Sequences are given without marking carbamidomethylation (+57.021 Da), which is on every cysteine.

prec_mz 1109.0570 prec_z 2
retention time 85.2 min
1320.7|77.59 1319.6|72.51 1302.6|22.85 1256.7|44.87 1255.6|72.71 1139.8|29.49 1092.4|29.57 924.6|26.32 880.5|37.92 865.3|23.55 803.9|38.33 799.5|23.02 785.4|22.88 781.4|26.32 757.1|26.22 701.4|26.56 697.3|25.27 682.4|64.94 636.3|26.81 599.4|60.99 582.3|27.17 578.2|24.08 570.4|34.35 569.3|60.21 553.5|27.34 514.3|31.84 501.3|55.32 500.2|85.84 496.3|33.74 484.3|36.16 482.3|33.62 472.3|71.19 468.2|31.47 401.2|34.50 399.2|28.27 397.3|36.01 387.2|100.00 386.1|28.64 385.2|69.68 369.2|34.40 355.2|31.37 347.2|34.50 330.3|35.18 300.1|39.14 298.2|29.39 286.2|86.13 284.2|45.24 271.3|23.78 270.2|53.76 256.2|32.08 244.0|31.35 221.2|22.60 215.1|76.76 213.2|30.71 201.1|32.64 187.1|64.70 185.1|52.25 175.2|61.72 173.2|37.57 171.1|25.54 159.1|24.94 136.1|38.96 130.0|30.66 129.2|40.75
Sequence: DVDGIVVSLPGTAATENM[Oxidation]VNAK
Certainty: 90%
Chemical formula: C93H157N25O35S; Calculated mass: 2216.0995 Da; Precursor mass error: -0.0 ppm; Bond coverage: 8 of 21; From protein: D-isomer specific 2-hydroxyacid dehydrogenase, NAD-binding (MSMEG_3422, A0QXT8); Position in protein: 219-240; Stretches of unproven order: D1-V2, V7-S8, P10-N17, M18-K22
Ions assigned:
1320.7|77.59(unassigned) 1319.6|72.51(y13) 1302.6|22.85(y13-NH3) 1256.7|44.87(unassigned) 1255.6|72.71(unassigned) 1139.8|29.49(unassigned) 1092.4|29.57(unassigned) 924.6|26.32(unassigned) 880.5|37.92(b9-H2O) 865.3|23.55(unassigned) 803.9|38.33(unassigned) 799.5|23.02(unassigned) 785.4|22.88(b8) 781.4|26.32(unassigned) 757.1|26.22(unassigned) 701.4|26.56(unassigned) 697.3|25.27(unassigned) 682.4|64.94(unassigned) 636.3|26.81(unassigned) 599.4|60.99(b6) 582.3|27.17(unassigned) 578.2|24.08(y5) 570.4|34.35(unassigned) 569.3|60.21(unassigned) 553.5|27.34(unassigned) 514.3|31.84(unassigned) 501.3|55.32(unassigned) 500.2|85.84(b5) 496.3|33.74(unassigned) 484.3|36.16(unassigned) 482.3|33.62(b5-H2O) 472.3|71.19(a5) 468.2|31.47(unassigned) 401.2|34.50(unassigned) 399.2|28.27(unassigned) 397.3|36.01(unassigned) 387.2|100.00(b4) 386.1|28.64(unassigned) 385.2|69.68(unassigned) 369.2|34.40(b4-H2O) 355.2|31.37(unassigned) 347.2|34.50(unassigned) 330.3|35.18(b3) 300.1|39.14(unassigned) 298.2|29.39(unassigned) 286.2|86.13(unassigned) 284.2|45.24(unassigned) 271.3|23.78(unassigned) 270.2|53.76(unassigned) 256.2|32.08(unassigned) 244.0|31.35(unassigned) 221.2|22.60(unassigned) 215.1|76.76(b2) 213.2|30.71(unassigned) 201.1|32.64(unassigned) 187.1|64.70(a2) 185.1|52.25(unassigned) 175.2|61.72(unassigned) 173.2|37.57(unassigned) 171.1|25.54(unassigned) 159.1|24.94(unassigned) 136.1|38.96(unassigned) 130.0|30.66(unassigned) 129.2|40.75(y1-H2O)

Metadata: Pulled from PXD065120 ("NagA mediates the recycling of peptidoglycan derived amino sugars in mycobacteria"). Source species: Mycolicibacterium smegmatis. The sample: material: whole cells; medium: Middlebrook 7H9; time: mid-exponential phase (OD600 0.8); genotype: wild type. Enzyme: trypsin. These spectra were measured on Orbitrap Fusion. Fragment masses are of low resolution, good to about 0.5 m/z.